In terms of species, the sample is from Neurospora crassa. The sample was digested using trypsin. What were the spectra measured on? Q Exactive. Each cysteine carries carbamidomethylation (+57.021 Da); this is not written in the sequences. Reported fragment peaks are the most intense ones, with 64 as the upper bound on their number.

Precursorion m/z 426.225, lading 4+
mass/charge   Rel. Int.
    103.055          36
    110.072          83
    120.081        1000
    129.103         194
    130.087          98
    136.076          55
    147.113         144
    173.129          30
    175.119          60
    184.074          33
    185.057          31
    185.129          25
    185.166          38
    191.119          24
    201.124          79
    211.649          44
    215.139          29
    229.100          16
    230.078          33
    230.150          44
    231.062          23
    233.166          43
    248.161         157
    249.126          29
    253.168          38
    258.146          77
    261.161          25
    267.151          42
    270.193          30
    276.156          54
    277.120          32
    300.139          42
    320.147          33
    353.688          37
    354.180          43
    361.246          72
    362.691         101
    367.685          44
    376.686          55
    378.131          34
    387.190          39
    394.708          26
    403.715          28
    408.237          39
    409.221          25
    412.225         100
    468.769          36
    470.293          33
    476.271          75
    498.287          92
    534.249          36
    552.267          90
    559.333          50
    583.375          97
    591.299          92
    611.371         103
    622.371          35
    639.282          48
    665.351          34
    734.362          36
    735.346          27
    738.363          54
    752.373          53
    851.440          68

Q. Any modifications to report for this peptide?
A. No modification to report.

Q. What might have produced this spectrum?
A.
1) DNGKHSLVIFDDLTK | secure

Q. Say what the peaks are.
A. [(110.072, "imm H"), (120.081, "imm F"), (129.103, "y1-H2O"), (130.087, "y1-NH3"), (147.113, "y1"), (173.129, "internal SL-CO"), (201.124, "internal SL"), (215.139, "internal LT"), (230.078, "b2"), (230.150, "y2-H2O"), (231.062, "internal DD"), (233.166, "internal IF-CO"), (248.161, "y2"), (261.161, "internal IF"), (320.147, "b6²⁺"), (361.246, "y3"), (367.685, "b7-H2O²⁺"), (376.686, "b7²⁺"), (378.131, "internal FDD"), (476.271, "y4"), (534.249, "b5-H2O"), (591.299, "y5"), (639.282, "b6"), (734.362, "b7-H2O"), (735.346, "b7-NH3"), (738.363, "y6"), (752.373, "b7"), (851.440, "b8")]